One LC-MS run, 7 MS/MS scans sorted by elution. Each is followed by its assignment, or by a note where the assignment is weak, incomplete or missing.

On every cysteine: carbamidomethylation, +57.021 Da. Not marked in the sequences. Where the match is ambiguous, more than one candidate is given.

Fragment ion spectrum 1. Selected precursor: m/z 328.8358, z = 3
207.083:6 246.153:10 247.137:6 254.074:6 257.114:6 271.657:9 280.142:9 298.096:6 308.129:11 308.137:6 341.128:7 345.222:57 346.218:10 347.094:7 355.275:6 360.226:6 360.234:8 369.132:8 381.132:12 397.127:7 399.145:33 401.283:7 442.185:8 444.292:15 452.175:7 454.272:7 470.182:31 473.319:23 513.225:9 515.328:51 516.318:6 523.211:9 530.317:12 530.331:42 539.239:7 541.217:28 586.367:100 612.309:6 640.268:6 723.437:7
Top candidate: TCHAAVVAR, 0.90
Precursor error: -11.7 ppm | Matched intensity: 65% | Backbone bonds with an ion: 6 of 8 | Precursor neutral mass: 983.486 Da
Fragment matches: 246.153 y(2); 280.142 internal HAA; 298.096 internal CH; 345.222 y(3); 369.132 internal CHA; 381.132 b(3)-H2O; 399.145 b(3); 442.185 a(4); 444.292 y(4); 452.175 b(4)-H2O; 470.182 b(4); 513.225 a(5); 515.328 y(5); 523.211 b(5)-H2O; 541.217 b(5); 586.367 y(6); 723.437 y(7)

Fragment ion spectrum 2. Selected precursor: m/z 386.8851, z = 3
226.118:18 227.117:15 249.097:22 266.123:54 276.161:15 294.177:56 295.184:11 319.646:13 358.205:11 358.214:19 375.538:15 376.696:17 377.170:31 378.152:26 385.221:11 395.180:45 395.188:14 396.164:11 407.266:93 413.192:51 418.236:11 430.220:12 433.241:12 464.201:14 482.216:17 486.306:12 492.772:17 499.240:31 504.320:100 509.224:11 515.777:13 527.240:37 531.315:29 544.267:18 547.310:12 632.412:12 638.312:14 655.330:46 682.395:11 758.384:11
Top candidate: HQFNKPLFK, 0.99
Precursor error: -0.9 ppm | Matched intensity: 65% | Backbone bonds with an ion: 6 of 8 | Precursor neutral mass: 1157.633 Da
Fragment matches: 249.097 b(2)-NH3; 266.123 b(2); 294.177 y(2); 358.214 internal PLF; 376.696 b(6)²⁺; 395.180 b(3)-H2O; 396.164 b(3)-NH3; 407.266 y(3); 413.192 b(3); 433.241 b(7)²⁺; 486.306 y(4)-H2O; 499.240 a(4); 504.320 y(4); 509.224 b(4)-H2O; 527.240 b(4); 632.412 y(5); 638.312 b(5)-NH3; 655.330 b(5)

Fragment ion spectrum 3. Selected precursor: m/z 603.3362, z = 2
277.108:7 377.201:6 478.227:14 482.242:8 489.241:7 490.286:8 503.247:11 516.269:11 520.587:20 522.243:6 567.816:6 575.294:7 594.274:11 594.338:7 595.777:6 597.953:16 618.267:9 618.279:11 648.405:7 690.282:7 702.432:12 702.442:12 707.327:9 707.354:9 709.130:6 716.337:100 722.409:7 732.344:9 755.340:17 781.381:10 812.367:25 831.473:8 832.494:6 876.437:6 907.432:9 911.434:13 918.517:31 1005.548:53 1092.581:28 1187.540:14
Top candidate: ISSSEVLIETK, 0.99
Precursor error: +2.3 ppm | Matched intensity: 24% | Backbone bonds with an ion: 6 of 10 | Precursor neutral mass: 1204.658 Da
Fragment matches: 377.201 y(3); 490.286 y(4); 702.442 y(6); 918.517 y(8); 1005.548 y(9); 1092.581 y(10)

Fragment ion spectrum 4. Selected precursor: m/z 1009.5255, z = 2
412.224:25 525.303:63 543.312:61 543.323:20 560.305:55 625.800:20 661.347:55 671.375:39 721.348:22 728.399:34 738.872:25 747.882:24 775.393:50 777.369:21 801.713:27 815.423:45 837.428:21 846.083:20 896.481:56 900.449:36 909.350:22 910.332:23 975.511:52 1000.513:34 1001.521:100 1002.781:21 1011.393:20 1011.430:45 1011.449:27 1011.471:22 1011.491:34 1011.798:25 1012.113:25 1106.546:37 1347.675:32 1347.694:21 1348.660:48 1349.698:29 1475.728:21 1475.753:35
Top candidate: SIQTLQGSVESLNTNLGEK, 0.90
Precursor error: +1.8 ppm | Matched intensity: 47% | Backbone bonds with an ion: 8 of 18 | Precursor neutral mass: 2017.036 Da
Fragment matches: 412.224 b(4)-H2O; 525.303 b(5)-H2O; 543.312 b(5); 560.305 y(5); 661.347 y(6); 671.375 b(6); 728.399 b(7); 775.393 y(7); 815.423 b(8); 896.481 b(9)-H2O; 900.449 y(17)-H2O²⁺; 975.511 y(9); 1000.513 p-H2O²⁺; 1347.675 y(13); 1475.728 y(14)

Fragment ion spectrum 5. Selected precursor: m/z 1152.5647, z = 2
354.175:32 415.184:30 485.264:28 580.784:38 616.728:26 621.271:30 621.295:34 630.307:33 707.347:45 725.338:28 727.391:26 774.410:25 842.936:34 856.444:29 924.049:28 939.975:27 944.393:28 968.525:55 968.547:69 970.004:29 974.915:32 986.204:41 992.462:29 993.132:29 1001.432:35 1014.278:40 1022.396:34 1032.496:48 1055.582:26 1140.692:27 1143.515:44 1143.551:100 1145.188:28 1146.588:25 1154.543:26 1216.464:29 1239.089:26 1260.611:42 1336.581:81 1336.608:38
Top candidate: QIEIGNSIISNINSAESEEEK, 0.60
Precursor neutral mass: 2303.115 Da
Fragment matches: 621.271 y(5); 725.338 y(13)²⁺; 968.547 b(9); 1055.582 b(10); 1143.551 p-H2O²⁺; 1336.581 y(12)

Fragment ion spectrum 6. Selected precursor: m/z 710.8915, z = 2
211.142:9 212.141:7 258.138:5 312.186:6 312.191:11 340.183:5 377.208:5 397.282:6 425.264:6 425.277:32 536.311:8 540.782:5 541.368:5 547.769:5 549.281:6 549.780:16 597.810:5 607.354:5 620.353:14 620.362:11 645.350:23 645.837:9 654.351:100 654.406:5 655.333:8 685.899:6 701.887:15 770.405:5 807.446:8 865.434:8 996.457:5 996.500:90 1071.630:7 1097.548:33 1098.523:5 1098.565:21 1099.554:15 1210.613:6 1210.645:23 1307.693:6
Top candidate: IPLTPEYIAFEK, 0.98
Precursor error: +2.4 ppm | Matched intensity: 66% | Backbone bonds with an ion: 6 of 11 | Precursor neutral mass: 1419.768 Da
Fragment matches: 211.142 b(2); 312.191 internal PLT; 397.282 a(4); 425.277 b(4); 549.281 y(9)²⁺; 607.354 y(5); 645.350 y(11)-H2O²⁺; 645.837 y(11)-NH3²⁺; 654.351 y(11)²⁺; 701.887 p-H2O²⁺; 770.405 y(6); 996.500 y(8); 1097.548 y(9); 1210.645 y(10); 1307.693 y(11)

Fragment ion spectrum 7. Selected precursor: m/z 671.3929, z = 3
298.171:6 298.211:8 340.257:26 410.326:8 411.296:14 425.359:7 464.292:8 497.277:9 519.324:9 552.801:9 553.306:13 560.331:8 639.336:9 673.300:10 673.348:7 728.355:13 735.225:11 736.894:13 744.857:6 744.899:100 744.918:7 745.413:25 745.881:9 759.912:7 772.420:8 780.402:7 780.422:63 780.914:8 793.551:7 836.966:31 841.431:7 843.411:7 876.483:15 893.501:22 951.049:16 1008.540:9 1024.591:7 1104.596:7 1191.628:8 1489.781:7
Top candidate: LLILAPSLSDIDIEPFKK, 0.90
Precursor error: -1.8 ppm | Matched intensity: 55% | Backbone bonds with an ion: 8 of 17 | Precursor neutral mass: 2011.157 Da
Fragment matches: 298.211 internal ILA; 340.257 b(3); 411.296 internal LILA; 519.324 y(4); 552.801 y(9)²⁺; 744.899 y(13)²⁺; 780.422 y(14)²⁺; 836.966 y(15)²⁺; 876.483 y(7); 893.501 y(16)²⁺; 1104.596 y(9); 1191.628 y(10)

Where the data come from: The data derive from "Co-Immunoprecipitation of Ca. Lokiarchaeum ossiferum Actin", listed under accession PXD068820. Material from Candidatus Lokiarchaeum ossiferum was analysed. Protein cleavage by trypsin. Instrument used: timsTOF HT.